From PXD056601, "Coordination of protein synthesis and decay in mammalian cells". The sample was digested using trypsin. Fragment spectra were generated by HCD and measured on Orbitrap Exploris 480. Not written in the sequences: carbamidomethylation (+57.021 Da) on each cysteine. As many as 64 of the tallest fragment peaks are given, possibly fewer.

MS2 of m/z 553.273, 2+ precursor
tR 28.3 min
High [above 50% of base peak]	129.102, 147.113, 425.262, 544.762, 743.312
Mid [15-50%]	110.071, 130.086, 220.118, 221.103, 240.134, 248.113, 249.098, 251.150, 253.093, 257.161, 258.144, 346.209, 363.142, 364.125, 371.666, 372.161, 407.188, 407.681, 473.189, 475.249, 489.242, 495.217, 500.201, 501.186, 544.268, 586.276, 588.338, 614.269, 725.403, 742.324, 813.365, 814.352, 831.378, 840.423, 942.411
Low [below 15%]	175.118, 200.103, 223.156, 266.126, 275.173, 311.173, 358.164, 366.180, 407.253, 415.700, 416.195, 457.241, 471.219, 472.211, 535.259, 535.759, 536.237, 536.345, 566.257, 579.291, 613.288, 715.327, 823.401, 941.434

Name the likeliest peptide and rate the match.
{"QHDHLEAQK": "99%"}

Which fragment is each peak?
immonium H at 110.071, y1-H2O at 129.102, y1-NH3 at 130.086, y1 at 147.113, AQ internal at 200.103, HL-CO internal at 223.156, b2-H2O at 248.113, b2-NH3 at 249.098, HL internal at 251.150, HD internal at 253.093, y2-H2O at 257.161, y2-NH3 at 258.144, b2 at 266.126, y2 at 275.173, y3 at 346.209, b3-H2O at 363.142, b3-NH3 at 364.125, DHL internal at 366.180, b6-H2O 2+ at 371.666, b6-NH3 2+ at 372.161, b7-H2O 2+ at 407.188, b7-NH3 2+ at 407.681, b7 2+ at 416.195, y4-H2O at 457.241, b8-H2O 2+ at 471.219, y4 at 475.249, y8 2+ at 489.242, b4-H2O at 500.201, b4-NH3 at 501.186, precursor-H2O 2+ at 544.268, precursor-NH3 2+ at 544.762, y5 at 588.338, b5-H2O at 613.288, b5-NH3 at 614.269, y6 at 725.403, b6-H2O at 742.324, b6-NH3 at 743.312, b7-H2O at 813.365, b7-NH3 at 814.352, y7-NH3 at 823.401, b7 at 831.378, y7 at 840.423, b8-H2O at 941.434, b8-NH3 at 942.411

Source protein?
Nucleobindin-2 (Nucb2, P81117), residues 378 to 386.